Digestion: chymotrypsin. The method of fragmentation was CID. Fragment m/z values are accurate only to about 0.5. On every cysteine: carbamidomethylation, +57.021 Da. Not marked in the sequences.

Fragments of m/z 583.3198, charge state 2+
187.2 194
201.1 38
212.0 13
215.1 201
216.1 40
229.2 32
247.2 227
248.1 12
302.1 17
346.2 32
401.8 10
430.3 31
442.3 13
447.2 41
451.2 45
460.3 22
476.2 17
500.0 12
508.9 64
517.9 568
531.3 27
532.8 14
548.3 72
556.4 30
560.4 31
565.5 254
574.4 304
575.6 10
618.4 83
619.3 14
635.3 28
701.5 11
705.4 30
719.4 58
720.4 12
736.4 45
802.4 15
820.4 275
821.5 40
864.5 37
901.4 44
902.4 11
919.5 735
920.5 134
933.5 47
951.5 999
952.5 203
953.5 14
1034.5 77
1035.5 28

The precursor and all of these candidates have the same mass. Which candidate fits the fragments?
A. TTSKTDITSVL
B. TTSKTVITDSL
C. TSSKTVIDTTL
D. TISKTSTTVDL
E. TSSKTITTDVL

It's D: TISKTSTTVDL. For the b and y ions, the match counts are 3 for A, 5 for B, 4 for C, 21 for D and 9 for E.

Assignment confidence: 0.99
Assignments: 247.2 (y2), 346.2 (y3), 447.2 (y4), 548.3 (y5), 635.3 (y6), 736.4 (y7), 864.5 (y8), 951.5 (y9), 215.1 (b2), 430.3 (b4), 531.3 (b5), 618.4 (b6), 719.4 (b7), 820.4 (b8), 919.5 (b9), 460.3 (b9++), 1034.5 (b10), 517.9 (b10++), 229.2 (y2-H2O), 933.5 (y9-H2O), 802.4 (b8-H2O), 901.4 (b9-H2O), 187.2 (a2), 574.4 (precursor-H2O++), 619.3 (b6 iso1), 720.4 (b7 iso1), 821.5 (b8 iso1), 920.5 (b9 iso1), 952.5 (y9 iso1), 1035.5 (b10 iso1)